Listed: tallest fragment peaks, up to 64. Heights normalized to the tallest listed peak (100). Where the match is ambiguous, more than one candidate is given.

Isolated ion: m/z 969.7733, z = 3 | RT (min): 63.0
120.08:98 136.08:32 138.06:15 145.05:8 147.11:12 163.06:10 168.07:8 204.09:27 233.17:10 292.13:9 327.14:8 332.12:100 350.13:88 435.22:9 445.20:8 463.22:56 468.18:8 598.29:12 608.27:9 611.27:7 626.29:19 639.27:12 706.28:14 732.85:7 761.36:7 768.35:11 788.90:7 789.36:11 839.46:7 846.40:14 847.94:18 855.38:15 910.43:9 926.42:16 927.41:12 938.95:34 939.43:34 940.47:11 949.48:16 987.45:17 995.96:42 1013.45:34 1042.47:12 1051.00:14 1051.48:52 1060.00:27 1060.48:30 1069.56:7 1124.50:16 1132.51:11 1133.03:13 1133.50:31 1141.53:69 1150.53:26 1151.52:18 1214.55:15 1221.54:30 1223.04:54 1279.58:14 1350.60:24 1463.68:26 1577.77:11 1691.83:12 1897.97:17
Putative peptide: DSFLYYQNGQDILEAHSASGSSW(+31.99)TAK (0.80)
Peak identities: y1 +K = 147.11 | y7 = 768.35 | y8 +S = 855.38 | y9 +A = 926.42 | y10 +S = 1013.45 | y11 +H = 1150.53 | y12 +A = 1221.54 | y12^2+ = 611.27 | y13 +E = 1350.60 | y14 +L = 1463.68 | y15^2+ +I = 788.90 | y16^2+ +D = 846.40 | y17^2+ +Q = 910.43 | y18^2+ +G = 938.95 | y19^2+ +N = 995.96 | y20^2+ +Q = 1060.00 | y21^2+ +Y = 1141.53 | y22^2+ +Y = 1223.04 | y23^2+ +L = 1279.58 | b3 +DSF = 350.13 | b4 +L = 463.22 | b5 +Y = 626.29 | y11-18 = 1132.51 | y11-17 = 1133.50 | y19-17^2+ = 987.45 | y20-18^2+ = 1051.00 | y20-17^2+ = 1051.48 | y21-17^2+ = 1133.03 | y22-17^2+ = 1214.55 | b3-18 = 332.12 | b4-18 = 445.20 | b5-18 = 608.27 | b16-17^2+ = 939.43 | a4 = 435.22 | a5 = 598.29 | internal YQ = 292.13 | internal YY = 327.14 | immonium F = 120.08 | immonium Y = 136.08

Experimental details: Species in the dataset: Lathyrus oleraceus and Aspergillus oryzae RIB40. Conditions of this sample: material: aqueous extract of colonized pea; time: 7 days; medium: whole yellow pea (solid-state fermentation). Digestion: trypsin. Measured on Orbitrap Exploris 480.